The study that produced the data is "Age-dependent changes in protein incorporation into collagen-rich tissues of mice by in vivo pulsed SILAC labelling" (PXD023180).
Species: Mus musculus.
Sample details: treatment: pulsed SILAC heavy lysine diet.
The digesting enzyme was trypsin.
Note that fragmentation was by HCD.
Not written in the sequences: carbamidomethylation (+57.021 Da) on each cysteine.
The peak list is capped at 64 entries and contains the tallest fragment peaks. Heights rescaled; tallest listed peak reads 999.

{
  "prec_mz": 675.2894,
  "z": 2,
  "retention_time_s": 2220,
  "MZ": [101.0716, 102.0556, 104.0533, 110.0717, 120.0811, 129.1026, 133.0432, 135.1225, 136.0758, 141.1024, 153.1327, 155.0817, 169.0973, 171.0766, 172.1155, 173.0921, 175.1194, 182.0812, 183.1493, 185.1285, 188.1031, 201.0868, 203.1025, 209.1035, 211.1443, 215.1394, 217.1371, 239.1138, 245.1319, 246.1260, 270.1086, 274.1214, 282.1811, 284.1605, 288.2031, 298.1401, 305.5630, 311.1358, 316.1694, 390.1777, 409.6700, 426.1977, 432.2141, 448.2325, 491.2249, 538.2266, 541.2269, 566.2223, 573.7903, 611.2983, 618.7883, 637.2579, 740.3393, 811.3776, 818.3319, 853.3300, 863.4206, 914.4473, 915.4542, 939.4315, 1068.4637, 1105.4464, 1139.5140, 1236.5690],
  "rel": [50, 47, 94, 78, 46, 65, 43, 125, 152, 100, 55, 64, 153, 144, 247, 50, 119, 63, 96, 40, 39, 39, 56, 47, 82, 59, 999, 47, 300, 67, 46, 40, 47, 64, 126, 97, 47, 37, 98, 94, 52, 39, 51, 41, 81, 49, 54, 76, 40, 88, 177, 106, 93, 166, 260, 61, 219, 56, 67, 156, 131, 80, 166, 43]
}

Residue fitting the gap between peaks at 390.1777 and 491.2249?
The residue matching the gap of 101.0472 is threonine (T), residue mass 101.0477.

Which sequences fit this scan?
#1 MIATDPDDTHAY [99%]

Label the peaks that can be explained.
ion	m/z
a2	217.14
b2	245.13
y7	818.33
imm. Y	136.08
internal PDDTHA	637.26
b3	316.17
imm. M	104.05
y3	390.18
y4	491.22
y10	1105.45
imm. H	110.07
internal PDDTH	566.22
y1	182.08
y7²⁺	409.67

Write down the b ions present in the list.
b2 and b3.

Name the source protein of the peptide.
Collagen alpha-1(XII) chain (Col12a1, Q60847), residues 1345 to 1356.

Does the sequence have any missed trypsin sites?
Missed sites: 0.

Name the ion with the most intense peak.
The peak at m/z 217.1371 is the ion a2, which here means the first 2 residues (MI), charge 1+, minus CO.